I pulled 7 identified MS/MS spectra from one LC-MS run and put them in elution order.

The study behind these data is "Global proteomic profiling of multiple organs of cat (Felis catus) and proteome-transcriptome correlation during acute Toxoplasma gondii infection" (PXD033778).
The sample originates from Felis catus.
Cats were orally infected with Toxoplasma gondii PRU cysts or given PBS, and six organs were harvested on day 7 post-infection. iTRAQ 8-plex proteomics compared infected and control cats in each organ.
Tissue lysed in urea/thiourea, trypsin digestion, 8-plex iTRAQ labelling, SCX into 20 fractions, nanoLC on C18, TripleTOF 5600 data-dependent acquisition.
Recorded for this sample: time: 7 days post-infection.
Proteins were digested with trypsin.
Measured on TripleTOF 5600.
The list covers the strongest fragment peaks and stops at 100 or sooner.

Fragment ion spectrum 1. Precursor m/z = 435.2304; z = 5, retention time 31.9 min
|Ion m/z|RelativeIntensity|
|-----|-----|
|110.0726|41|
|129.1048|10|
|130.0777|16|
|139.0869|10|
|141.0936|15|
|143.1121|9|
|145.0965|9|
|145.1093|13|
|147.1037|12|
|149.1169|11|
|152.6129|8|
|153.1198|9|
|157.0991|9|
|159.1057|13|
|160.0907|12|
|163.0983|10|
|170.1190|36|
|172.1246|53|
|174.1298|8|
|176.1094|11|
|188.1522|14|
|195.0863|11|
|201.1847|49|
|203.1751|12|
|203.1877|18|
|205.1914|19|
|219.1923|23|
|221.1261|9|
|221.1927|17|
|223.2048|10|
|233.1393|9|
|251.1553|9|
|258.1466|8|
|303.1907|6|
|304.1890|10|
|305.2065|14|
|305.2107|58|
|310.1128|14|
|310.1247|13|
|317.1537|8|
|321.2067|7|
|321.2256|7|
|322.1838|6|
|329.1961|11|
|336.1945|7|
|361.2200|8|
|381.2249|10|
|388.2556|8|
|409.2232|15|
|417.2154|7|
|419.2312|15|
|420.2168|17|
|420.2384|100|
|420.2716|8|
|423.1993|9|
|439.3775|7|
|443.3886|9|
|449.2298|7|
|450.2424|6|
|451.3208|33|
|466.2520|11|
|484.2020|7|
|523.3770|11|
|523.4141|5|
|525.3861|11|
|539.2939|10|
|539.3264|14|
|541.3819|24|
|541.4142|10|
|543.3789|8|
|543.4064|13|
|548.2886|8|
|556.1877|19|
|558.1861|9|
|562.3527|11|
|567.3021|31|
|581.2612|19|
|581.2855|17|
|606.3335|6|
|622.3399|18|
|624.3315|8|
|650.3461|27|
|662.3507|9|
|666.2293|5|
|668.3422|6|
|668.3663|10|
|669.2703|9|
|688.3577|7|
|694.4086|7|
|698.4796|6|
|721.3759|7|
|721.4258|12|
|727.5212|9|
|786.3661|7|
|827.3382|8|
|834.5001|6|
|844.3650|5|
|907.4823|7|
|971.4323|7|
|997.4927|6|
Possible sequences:
* [+304.2054]-DFTVSALHGDMDQK[+304.2054] [almost certain]
Elemental formula: C80[13C]14H150N24[15N]2O30S
Fragment ions: 420.2384 b1, 110.0726 Imm-H, 451.3208 y1, 567.3021 b2, 650.3461 b3-H2O, 409.2232 internal SALH, 539.3264 a2, 562.3527 y2-NH3, 668.3663 b3, 423.1993 internal LHGD, 258.1466 internal VSA, 624.3315 y8++, 694.4086 y3, 907.4823 b6-H2O, 997.4927 y6

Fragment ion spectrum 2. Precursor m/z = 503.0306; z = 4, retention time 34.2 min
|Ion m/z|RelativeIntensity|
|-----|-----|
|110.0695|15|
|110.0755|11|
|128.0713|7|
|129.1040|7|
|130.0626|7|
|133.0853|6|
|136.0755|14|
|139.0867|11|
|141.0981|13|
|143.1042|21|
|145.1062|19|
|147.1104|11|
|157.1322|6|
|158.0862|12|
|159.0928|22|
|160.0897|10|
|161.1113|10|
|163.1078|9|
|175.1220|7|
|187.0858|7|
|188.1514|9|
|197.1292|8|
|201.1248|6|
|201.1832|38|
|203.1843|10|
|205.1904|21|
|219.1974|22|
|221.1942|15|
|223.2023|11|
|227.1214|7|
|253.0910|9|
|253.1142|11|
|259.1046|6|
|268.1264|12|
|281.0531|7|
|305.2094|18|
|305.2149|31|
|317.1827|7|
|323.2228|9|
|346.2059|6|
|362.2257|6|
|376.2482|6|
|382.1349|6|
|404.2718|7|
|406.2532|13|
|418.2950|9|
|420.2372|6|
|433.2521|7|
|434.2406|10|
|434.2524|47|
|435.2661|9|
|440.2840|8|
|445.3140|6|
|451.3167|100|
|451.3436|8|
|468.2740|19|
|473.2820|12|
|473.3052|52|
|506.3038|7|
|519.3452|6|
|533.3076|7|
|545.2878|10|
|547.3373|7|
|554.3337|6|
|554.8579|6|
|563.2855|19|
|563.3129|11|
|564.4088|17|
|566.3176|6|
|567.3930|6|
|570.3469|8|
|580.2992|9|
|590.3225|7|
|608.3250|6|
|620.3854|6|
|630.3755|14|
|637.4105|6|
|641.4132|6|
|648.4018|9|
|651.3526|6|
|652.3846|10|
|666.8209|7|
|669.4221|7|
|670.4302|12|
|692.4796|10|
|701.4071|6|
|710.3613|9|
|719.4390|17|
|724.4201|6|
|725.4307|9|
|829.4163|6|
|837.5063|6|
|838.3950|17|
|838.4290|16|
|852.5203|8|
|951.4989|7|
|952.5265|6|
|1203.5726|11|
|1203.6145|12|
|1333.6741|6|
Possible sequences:
* [+304.2054]-EEFQIHDELLK[+304.2054] [almost certain]
Elemental formula: C77[13C]14H145N21[15N]2O27
Fragment ions: 451.3167 y1, 434.2524 b1, 305.2094 tag ion, 564.4088 y2, 838.4290 b4, 110.0695 Imm-H, 406.2532 a1, 1203.6145 b7, 545.2878 b2-H2O, 710.3613 b3, 951.4989 b5, 666.8209 b8++, 382.1349 internal HDE

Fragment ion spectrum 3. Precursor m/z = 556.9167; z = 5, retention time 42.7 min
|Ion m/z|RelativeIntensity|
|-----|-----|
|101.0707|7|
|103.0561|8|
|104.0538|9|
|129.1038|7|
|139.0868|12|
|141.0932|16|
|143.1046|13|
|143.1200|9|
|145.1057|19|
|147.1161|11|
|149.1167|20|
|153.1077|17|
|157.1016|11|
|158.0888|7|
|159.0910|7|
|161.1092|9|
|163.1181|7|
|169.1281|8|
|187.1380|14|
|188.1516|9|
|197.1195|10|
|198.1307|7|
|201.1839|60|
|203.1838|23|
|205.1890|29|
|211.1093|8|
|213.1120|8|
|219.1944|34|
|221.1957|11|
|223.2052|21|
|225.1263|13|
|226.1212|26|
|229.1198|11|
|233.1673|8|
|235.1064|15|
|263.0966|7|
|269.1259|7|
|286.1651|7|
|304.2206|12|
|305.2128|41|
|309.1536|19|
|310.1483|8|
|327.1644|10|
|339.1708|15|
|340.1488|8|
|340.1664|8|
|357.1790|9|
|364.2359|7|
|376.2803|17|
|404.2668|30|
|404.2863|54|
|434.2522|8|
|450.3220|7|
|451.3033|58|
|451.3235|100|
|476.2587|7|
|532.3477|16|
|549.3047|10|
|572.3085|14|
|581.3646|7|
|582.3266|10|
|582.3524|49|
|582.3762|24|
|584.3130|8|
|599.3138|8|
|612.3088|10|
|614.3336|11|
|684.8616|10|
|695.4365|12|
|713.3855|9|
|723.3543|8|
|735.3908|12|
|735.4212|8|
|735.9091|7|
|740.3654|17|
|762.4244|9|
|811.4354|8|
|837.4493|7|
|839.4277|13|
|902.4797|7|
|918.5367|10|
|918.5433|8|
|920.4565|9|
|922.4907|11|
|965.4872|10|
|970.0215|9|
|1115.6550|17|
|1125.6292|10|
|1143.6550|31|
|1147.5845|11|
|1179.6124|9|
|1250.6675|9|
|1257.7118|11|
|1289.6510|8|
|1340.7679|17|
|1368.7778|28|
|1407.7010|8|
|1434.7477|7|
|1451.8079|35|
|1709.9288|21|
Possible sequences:
* [+304.2054]-VQTERPQPQTLQLDFLMK[+304.2054] [almost certain]
Elemental formula: C110[13C]14H206N32[15N]2O35S
Fragment ions: 451.3235 y1, 404.2863 b1, 582.3524 y2, 305.2128 tag ion, 1451.8079 b10-H2O, 1143.6550 b7, 1368.7778 b9, 1340.7679 a9, 376.2803 a1, 1115.6550 a7, 532.3477 b2, 735.3908 b10++, 695.4365 y3, 1125.6292 b7-H2O, 918.5367 b5, 104.0538 Imm-M, 762.4244 b4, 357.1790 internal QLD, 970.0215 b14++, 101.0707 Imm-Q

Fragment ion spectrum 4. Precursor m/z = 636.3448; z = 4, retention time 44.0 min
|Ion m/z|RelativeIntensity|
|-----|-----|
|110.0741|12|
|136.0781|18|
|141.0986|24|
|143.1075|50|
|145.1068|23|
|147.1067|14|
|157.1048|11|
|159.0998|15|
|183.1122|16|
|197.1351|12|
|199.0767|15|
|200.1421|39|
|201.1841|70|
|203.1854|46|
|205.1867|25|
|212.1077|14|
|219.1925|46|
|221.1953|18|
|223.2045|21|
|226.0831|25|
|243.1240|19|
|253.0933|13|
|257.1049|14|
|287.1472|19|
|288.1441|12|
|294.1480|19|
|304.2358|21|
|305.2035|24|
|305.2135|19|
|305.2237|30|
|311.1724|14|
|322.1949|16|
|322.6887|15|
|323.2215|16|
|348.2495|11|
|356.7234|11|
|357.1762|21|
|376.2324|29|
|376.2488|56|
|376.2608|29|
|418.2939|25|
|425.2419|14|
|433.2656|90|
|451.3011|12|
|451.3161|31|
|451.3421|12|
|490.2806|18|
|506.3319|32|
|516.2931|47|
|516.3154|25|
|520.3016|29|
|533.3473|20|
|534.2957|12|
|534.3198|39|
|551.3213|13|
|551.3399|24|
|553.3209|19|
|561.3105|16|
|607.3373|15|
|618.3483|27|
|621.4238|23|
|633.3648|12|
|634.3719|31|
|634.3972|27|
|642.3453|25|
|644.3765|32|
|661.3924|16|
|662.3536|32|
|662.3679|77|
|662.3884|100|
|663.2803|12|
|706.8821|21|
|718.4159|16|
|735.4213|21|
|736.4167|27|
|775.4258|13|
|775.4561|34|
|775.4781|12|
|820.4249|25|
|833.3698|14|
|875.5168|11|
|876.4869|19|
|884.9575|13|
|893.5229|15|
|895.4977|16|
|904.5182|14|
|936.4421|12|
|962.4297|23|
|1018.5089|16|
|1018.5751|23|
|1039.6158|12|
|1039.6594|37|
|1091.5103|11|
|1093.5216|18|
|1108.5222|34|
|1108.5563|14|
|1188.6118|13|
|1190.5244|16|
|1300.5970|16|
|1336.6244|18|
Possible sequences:
* [+304.2054]-AGTQIENIEEDFRNGLK[+304.2054] [almost certain]
Elemental formula: C96[13C]14H180N30[15N]2O36
Fragment ions: 433.2656 b2, 662.3679 b4, 376.2488 b1, 534.3198 b3, 775.4561 b5, 506.3319 a3, 644.3765 b4-H2O, 451.3161 y1, 516.3154 b3-H2O, 621.4238 y3, 305.2135 tag ion, 904.5182 b6, 348.2495 a1

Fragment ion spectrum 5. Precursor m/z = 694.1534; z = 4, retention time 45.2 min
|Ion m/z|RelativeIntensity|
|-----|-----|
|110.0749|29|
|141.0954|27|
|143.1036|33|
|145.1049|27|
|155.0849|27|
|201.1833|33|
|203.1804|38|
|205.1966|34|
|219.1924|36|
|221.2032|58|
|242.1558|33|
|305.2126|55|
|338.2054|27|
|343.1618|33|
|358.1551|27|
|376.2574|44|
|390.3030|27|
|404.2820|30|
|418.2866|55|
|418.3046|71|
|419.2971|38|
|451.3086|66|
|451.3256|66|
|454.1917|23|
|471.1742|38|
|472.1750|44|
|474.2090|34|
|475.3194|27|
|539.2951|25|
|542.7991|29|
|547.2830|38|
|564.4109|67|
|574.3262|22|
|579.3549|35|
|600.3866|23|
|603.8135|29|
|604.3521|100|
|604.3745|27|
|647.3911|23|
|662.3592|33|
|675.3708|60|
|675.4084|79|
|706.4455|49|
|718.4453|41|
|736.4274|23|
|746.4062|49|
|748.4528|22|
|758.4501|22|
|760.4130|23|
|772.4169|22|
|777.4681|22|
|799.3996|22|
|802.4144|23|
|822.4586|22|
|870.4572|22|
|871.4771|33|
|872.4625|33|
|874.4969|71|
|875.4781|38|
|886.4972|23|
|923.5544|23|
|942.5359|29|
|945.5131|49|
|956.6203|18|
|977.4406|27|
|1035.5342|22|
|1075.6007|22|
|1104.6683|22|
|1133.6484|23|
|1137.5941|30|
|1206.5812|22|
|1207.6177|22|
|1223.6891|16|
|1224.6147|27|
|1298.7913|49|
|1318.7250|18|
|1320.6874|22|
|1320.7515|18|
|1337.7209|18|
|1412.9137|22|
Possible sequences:
* [+304.2054]-LGEAAQLSC[+57.0215]QIVGRPLPDIK[+304.2054] [highly likely]
Elemental formula: C108[13C]14H209N33[15N]2O35S
Fragment ions: 604.3521 b3, 675.4084 b4, 874.4969 b6, 418.3046 b1, 564.4109 y2, 451.3256 y1, 305.2126 tag ion, 706.4455 y10++, 1298.7913 y9, 390.3030 a1, 475.3194 b2

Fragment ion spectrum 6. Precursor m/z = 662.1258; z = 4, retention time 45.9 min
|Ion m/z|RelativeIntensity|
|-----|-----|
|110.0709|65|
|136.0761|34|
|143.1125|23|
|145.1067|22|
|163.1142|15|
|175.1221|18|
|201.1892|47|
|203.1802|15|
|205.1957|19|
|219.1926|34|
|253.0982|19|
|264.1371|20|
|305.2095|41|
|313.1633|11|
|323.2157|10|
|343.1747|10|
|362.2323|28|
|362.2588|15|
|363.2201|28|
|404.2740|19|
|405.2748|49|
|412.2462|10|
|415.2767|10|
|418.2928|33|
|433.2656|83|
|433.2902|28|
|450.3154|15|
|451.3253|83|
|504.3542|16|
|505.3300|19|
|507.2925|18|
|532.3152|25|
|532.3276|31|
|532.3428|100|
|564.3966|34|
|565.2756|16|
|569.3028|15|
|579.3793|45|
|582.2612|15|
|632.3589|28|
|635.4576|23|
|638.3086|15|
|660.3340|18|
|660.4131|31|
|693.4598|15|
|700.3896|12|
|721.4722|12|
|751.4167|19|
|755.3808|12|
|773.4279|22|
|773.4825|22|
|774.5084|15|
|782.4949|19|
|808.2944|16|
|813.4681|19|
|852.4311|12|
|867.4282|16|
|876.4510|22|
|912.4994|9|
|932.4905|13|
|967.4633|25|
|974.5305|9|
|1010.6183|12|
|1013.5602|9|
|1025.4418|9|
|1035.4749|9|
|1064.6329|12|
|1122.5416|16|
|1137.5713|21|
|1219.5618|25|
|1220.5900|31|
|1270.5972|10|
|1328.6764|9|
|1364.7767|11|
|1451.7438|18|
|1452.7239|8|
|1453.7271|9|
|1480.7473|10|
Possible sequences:
* [+304.2054]-GAVPPSIQDLTDHDLFAIK[+304.2054] [highly likely]
Elemental formula: C106[13C]14H193N29[15N]2O35
Fragment ions: 532.3428 b3, 451.3253 y1, 433.2656 b2, 110.0709 Imm-H, 405.2748 a2, 305.2095 tag ion, 564.3966 y2, 362.2323 b1, 813.4681 b6, 782.4949 y4, 504.3542 a3, 867.4282 b14-NH3++, 638.3086 internal PPSIQD, 932.4905 b15++, 1010.6183 y6

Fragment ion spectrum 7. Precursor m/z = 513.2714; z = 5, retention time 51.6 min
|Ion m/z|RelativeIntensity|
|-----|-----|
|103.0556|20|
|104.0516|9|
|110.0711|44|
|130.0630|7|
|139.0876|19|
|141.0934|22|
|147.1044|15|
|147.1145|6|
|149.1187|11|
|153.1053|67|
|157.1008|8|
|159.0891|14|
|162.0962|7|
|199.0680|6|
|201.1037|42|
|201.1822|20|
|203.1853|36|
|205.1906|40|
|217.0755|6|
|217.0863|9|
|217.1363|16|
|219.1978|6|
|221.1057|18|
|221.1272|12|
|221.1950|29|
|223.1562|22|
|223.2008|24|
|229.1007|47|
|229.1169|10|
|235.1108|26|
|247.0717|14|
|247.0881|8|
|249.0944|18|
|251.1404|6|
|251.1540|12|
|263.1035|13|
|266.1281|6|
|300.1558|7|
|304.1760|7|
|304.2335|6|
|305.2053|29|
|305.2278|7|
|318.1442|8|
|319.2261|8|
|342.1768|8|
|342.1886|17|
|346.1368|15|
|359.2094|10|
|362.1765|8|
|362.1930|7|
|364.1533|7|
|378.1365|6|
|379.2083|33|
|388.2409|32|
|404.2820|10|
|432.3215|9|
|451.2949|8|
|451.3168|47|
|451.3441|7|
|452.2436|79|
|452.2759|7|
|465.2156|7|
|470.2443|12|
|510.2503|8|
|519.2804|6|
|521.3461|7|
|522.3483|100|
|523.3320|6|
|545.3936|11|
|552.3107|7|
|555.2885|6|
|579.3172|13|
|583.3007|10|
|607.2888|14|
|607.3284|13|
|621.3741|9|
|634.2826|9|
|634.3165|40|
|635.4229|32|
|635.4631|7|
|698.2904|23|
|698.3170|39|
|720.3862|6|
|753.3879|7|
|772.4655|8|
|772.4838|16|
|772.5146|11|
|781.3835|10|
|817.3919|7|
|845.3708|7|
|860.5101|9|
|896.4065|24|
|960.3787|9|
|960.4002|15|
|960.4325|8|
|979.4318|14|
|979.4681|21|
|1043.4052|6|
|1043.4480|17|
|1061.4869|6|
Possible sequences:
* [+304.2054]-M[+15.9949]MDFDTFLPMLQHIAK[+304.2054] [highly likely]
Elemental formula: C102[13C]14H184N26[15N]2O30S3
Fragment ions: 522.3483 y2, 452.2436 b1, 451.3168 y1, 110.0711 Imm-H, 698.3170 b3, 379.2083 internal LQH, 635.4229 y3, 896.4065 b5-CH4SO, 1043.4480 b6-H2O, 772.4838 y4, 960.4002 b5, 781.3835 b4-CH4SO, 104.0516 Imm-M, 621.3741 y8++, 452.2759 y9+++, 845.3708 b4, 555.2885 a2